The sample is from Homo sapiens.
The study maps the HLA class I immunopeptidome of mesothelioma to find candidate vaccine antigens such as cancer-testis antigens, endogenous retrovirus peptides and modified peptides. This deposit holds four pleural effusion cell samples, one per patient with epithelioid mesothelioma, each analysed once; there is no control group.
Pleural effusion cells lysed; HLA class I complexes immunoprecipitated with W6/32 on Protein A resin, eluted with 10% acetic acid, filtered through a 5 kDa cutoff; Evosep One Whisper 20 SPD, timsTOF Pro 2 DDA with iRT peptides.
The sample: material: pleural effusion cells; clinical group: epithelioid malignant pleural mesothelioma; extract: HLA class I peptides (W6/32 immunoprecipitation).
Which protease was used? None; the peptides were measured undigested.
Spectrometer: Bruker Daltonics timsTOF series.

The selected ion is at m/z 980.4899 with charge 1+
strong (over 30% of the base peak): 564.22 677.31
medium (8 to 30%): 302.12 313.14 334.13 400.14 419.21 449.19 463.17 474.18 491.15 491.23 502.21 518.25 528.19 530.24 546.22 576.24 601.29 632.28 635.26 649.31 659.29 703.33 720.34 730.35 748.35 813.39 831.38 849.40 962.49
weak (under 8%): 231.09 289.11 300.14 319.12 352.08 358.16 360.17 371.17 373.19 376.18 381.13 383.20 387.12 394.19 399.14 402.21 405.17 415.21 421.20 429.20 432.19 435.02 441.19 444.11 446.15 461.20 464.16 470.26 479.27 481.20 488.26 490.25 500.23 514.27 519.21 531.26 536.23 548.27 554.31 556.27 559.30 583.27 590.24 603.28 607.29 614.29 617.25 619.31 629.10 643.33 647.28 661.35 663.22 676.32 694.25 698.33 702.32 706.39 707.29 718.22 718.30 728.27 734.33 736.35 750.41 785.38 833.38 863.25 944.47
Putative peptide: TEAFDIATL
Confidence in the match: 99%
Molecular formula: C44H69N9O16
Monoisotopic mass: 979.4862 Da
Precursor error: -3.7 ppm
Intensity explained: 38%
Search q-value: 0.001
Measured neutral mass: 979.483 Da
Labelled peaks: b2 = 231.09, b3 = 302.12, internal FDI = 376.18, a4 = 421.20, b4 = 449.19, internal EAFD = 463.17, y5-H2O = 514.27, a5 = 536.23, b5-H2O = 546.22, b5 = 564.22, a6 = 649.31, b6-H2O = 659.29, y6-H2O = 661.35, b6 = 677.31, b7-H2O = 730.35, b7 = 748.35, y7 = 750.41, b8-H2O = 831.38, b8 = 849.40, precursor-H2O = 962.49